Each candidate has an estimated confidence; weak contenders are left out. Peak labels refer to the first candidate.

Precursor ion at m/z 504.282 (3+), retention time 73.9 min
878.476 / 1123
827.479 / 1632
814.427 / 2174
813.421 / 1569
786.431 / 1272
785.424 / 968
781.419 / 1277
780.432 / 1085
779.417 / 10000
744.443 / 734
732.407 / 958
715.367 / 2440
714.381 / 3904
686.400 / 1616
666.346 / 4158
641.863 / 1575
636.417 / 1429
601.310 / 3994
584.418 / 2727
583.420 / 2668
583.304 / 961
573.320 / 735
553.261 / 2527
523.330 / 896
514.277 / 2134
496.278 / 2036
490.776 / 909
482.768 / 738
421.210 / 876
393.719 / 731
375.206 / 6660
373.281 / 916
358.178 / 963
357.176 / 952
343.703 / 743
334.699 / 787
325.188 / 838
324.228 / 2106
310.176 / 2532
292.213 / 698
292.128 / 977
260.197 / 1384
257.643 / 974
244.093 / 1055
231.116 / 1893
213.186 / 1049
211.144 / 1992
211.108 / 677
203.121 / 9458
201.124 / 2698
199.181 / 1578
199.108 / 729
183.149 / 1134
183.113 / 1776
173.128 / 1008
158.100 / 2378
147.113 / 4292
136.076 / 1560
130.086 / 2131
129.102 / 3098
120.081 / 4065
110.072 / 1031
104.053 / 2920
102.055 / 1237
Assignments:
147.113,y1 +K
310.176,y2 +Y
553.261,y4 +NE
666.346,y5 +L
641.863,y10²⁺
732.407,b6
129.102,y1-H2O
130.086,y1-NH3
421.210,y3-H2O
211.108,b2-H2O
358.178,b3-H2O
514.277,b4-H2O
257.643,b4-H2O²⁺
601.310,b5-H2O
715.367,b6-NH3
827.479,b7-H2O
102.055,a1
201.124,a2
244.093,NE internal
357.176,LNE internal
120.081,immonium F
136.076,immonium Y
Possible identities:
1. EVFRSIILNEYK - 99%
Modified residues: none
Formula: C70H111N17O20
Calculated monoisotopic mass: 1509.8191 Da
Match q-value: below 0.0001
Protein match: Polyribonucleotide nucleotidyltransferase 1, mitochondrial (Pnpt1, Q8K1R3)
Position in protein: 346-357
Taxon: Mus musculus
Measured neutral mass: 1509.824 Da

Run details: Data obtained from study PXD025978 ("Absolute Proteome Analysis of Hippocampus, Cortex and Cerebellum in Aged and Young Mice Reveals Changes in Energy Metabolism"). The sample originates from Mus musculus. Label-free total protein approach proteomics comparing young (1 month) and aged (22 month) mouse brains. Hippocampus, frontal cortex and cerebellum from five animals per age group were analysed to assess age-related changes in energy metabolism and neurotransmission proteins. Conditions of this sample: strain: C57BL/10J; extract: SDS lysate, MED FASP LysC and trypsin digest. Digestion of the proteins employed trypsin. Measured on Q Exactive HF (HCD).